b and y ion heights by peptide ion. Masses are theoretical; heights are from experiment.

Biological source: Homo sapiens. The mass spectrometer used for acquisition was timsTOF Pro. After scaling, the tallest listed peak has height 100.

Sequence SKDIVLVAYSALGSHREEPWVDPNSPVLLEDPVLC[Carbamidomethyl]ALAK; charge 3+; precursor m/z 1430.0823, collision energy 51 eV
<p m="218.15" h="28"/> <y2>
<p m="331.16" h="70"/> <b3>
<p m="331.23" h="54"/> <y3>
<p m="444.25" h="53"/> <b4>
<p m="543.31" h="21"/> <b5>
<p m="675.39" h="18"/> <y6>
<p m="755.47" h="18"/> <b7>
<p m="826.50" h="40"/> <b8>
<p m="871.51" h="42"/> <y8>
<p m="989.57" h="21"/> <b9>
<p m="1120.08" h="18"/> <b20^2>
<p m="1169.61" h="47"/> <b21^2>
<p m="1227.13" h="100"/> <b22^2>
<p m="1228.66" h="58"/> <y11>
<p m="1260.72" h="18"/> <b12>
<p m="1332.67" h="86"/> <b24^2>
<p m="1341.74" h="58"/> <y12>
<p m="1587.34" h="63"/> <b29^2>

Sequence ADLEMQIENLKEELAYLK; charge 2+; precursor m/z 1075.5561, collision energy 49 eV
<p m="260.20" h="53"/> <y2>
<p m="300.16" h="43"/> <b3>
<p m="423.26" h="66"/> <y3>
<p m="429.20" h="98"/> <b4>
<p m="494.30" h="59"/> <y4>
<p m="560.24" h="98"/> <b5>
<p m="607.38" h="41"/> <y5>
<p m="688.30" h="100"/> <b6>
<p m="736.42" h="46"/> <y6>
<p m="801.38" h="79"/> <b7>
<p m="865.47" h="73"/> <y7>
<p m="930.42" h="45"/> <b8>
<p m="993.56" h="47"/> <y8>
<p m="1044.47" h="26"/> <b9>
<p m="1106.65" h="31"/> <y9>
<p m="1157.55" h="36"/> <b10>
<p m="1220.69" h="59"/> <y10>
<p m="1349.73" h="25"/> <y11>
<p m="1414.69" h="50"/> <b12>
<p m="1462.82" h="13"/> <y12>
<p m="1590.87" h="7"/> <y13>
<p m="1656.81" h="39"/> <b14>

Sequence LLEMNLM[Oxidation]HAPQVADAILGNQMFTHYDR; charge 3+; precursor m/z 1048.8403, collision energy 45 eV
<p m="356.22" h="58"/> <b3>
<p m="453.21" h="28"/> <y3>
<p m="535.26" h="45"/> <b9^2>
<p m="549.25" h="56"/> <y8^2>
<p m="590.27" h="71"/> <y4>
<p m="601.30" h="23"/> <b5>
<p m="606.27" h="42"/> <y9^2>
<p m="634.78" h="58"/> <y10^2>
<p m="647.82" h="50"/> <b11^2>
<p m="691.32" h="69"/> <y5>
<p m="691.32" h="46"/> <y11^2>
<p m="697.35" h="44"/> <b12^2>
<p m="714.39" h="11"/> <b6>
<p m="732.87" h="11"/> <b13^2>
<p m="747.86" h="100"/> <y12^2>
<p m="783.38" h="26"/> <y13^2>
<p m="790.38" h="89"/> <b14^2>
<p m="825.90" h="11"/> <b15^2>
<p m="838.38" h="25"/> <y6>
<p m="861.42" h="42"/> <b7>
<p m="882.44" h="21"/> <b16^2>
<p m="925.95" h="38"/> <y16^2>
<p m="969.42" h="20"/> <y7>
<p m="998.48" h="20"/> <b8>
<p m="1038.50" h="45"/> <y18^2>
<p m="1069.52" h="24"/> <b9>
<p m="1074.02" h="39"/> <y19^2>
<p m="1097.48" h="20"/> <y8>
<p m="1142.55" h="30"/> <y20^2>
<p m="1154.07" h="10"/> <b21^2>
<p m="1211.53" h="10"/> <y9>
<p m="1216.07" h="41"/> <y21^2>
<p m="1268.55" h="23"/> <y10>
<p m="1272.61" h="10"/> <y22^2>
<p m="1294.63" h="41"/> <b11>
<p m="1381.63" h="24"/> <y11>
<p m="1494.72" h="23"/> <y12>

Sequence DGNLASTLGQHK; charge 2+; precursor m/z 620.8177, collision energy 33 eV
<p m="284.17" h="32"/> <y2>
<p m="287.10" h="65"/> <b3>
<p m="400.18" h="41"/> <b4>
<p m="412.23" h="11"/> <y3>
<p m="469.25" h="54"/> <y4>
<p m="471.22" h="40"/> <b5>
<p m="582.34" h="34"/> <y5>
<p m="683.38" h="58"/> <y6>
<p m="770.42" h="86"/> <y7>
<p m="841.45" h="100"/> <y8>
<p m="954.54" h="29"/> <y9>
<p m="1068.58" h="11"/> <y10>
<p m="1094.52" h="31"/> <b11>

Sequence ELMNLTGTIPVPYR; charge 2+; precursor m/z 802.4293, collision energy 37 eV
<p m="338.18" h="39"/> <y2>
<p m="374.17" h="32"/> <b3>
<p m="435.24" h="53"/> <y3>
<p m="488.22" h="50"/> <b4>
<p m="534.30" h="12"/> <y4>
<p m="601.30" h="32"/> <b5>
<p m="631.36" h="84"/> <y5>
<p m="702.35" h="36"/> <b6>
<p m="744.44" h="55"/> <y6>
<p m="759.37" h="67"/> <b7>
<p m="845.49" h="27"/> <y7>
<p m="902.51" h="100"/> <y8>
<p m="973.50" h="57"/> <b9>
<p m="1003.56" h="91"/> <y9>
<p m="1070.56" h="49"/> <b10>
<p m="1116.64" h="57"/> <y10>
<p m="1230.68" h="11"/> <y11>
<p m="1361.72" h="59"/> <y12>

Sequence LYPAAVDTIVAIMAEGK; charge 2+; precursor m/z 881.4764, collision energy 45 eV
<p m="277.15" h="58"/> <b2>
<p m="333.18" h="42"/> <y3>
<p m="374.21" h="28"/> <b3>
<p m="404.21" h="100"/> <y4>
<p m="445.24" h="16"/> <b4>
<p m="516.28" h="48"/> <b5>
<p m="535.25" h="86"/> <y5>
<p m="615.35" h="25"/> <b6>
<p m="648.34" h="35"/> <y6>
<p m="719.38" h="81"/> <y7>
<p m="818.44" h="89"/> <y8>
<p m="831.42" h="7"/> <b8>
<p m="931.53" h="23"/> <y9>
<p m="944.51" h="9"/> <b9>
<p m="1032.58" h="28"/> <y10>
<p m="1147.60" h="39"/> <y11>
<p m="1246.67" h="16"/> <y12>
<p m="1317.71" h="16"/> <y13>
<p m="1485.80" h="7"/> <y15>

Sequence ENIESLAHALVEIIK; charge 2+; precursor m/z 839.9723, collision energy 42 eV
<p m="244.09" h="100"/> <b2>
<p m="260.20" h="87"/> <y2>
<p m="357.18" h="60"/> <b3>
<p m="373.28" h="51"/> <y3>
<p m="486.22" h="55"/> <b4>
<p m="502.32" h="80"/> <y4>
<p m="573.25" h="33"/> <b5>
<p m="601.39" h="10"/> <y5>
<p m="686.34" h="23"/> <b6>
<p m="714.48" h="42"/> <y6>
<p m="757.37" h="22"/> <b7>
<p m="785.51" h="53"/> <y7>
<p m="894.43" h="71"/> <b8>
<p m="922.57" h="50"/> <y8>
<p m="965.47" h="12"/> <b9>
<p m="993.61" h="64"/> <y9>
<p m="1078.55" h="73"/> <b10>
<p m="1106.69" h="12"/> <y10>
<p m="1177.62" h="49"/> <b11>
<p m="1193.73" h="43"/> <y11>
<p m="1306.66" h="53"/> <b12>
<p m="1322.77" h="9"/> <y12>
<p m="1419.75" h="10"/> <b13>
<p m="1532.83" h="9"/> <b14>